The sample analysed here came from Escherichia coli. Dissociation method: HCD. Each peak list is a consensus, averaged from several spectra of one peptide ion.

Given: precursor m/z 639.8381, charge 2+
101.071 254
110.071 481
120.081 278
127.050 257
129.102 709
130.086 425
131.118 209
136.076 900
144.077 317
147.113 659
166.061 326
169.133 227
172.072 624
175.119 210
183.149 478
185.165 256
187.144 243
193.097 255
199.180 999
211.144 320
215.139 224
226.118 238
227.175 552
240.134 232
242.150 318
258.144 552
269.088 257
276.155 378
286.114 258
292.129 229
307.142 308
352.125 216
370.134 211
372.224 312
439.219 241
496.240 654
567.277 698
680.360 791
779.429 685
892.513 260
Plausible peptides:
  NGNTLVLAGYEK 99%
Elemental formula: C56H91N15O19
Bonds covered: 10 of 11
Stretches of unproven order: N1-G2
Peak assignments: 129.102: y1-H2O | 130.086: y1-NH3 | 136.076: imm(Y) | 144.077: a2 | 147.113: y1 | 172.072: b2 | 187.144: int(TL-CO) | 215.139: int(TL) | 242.150: int(LAG) | 258.144: y2-H2O | 269.088: b3-NH3 | 276.155: y2 | 286.114: b3 | 292.129: int(AGY) | 370.134: b4-NH3 | 439.219: y3 | 496.240: y4 | 567.277: y5 | 680.360: y6 | 779.429: y7 | 892.513: y8